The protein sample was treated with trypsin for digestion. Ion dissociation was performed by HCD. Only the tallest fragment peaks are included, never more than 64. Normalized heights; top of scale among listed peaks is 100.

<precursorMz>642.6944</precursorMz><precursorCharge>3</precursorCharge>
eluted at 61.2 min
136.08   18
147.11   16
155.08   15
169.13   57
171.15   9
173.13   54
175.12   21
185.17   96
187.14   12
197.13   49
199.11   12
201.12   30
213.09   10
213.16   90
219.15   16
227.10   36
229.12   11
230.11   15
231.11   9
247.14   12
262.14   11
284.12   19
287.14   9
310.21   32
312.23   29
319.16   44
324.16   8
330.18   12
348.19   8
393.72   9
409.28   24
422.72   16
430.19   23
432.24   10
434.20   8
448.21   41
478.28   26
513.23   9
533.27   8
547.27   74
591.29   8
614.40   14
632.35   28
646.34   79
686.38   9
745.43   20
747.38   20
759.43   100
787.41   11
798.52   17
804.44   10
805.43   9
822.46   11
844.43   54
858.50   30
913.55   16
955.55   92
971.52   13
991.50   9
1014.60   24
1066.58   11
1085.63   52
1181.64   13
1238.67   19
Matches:
  LVVFTQGPEPVIVVEGDK - confident
Mods: none
Calculated monoisotopic mass: 1925.0510 Da
Precursor mass error: +5.4 ppm
Share of listed intensity explained: 72%
Order taken from the database: L1-V2, F4-Q6, P8-E9
Explained peaks: y_1 = 147.11; internal GP = 155.08; internal PV-CO = 169.13; a_2 = 185.17; internal PV = 197.13; internal PE-CO = 199.11; internal VE-CO = 201.12; b_2 = 213.16; internal VF-CO = 219.15; internal PE = 227.10; internal VE = 229.12; internal TQ = 230.11; internal VF = 247.14; y_2 = 262.14; internal GPE = 284.12; internal TQG = 287.14; internal PVI = 310.21; b_3 = 312.23; y_3 = 319.16; internal PEP = 324.16; internal VFT-H2O = 330.18; internal VFT = 348.19; internal PVIV = 409.28; y_4-H2O = 430.19; internal FTQG = 434.20; y_4 = 448.21; y_9^2 = 478.28; y_5 = 547.27; y_6 = 646.34; b_7 = 745.43; y_7 = 759.43; y_8 = 858.50; y_9 = 955.55; b_9 = 971.52; y_10-H2O = 1066.58; y_11 = 1181.64; y_12 = 1238.67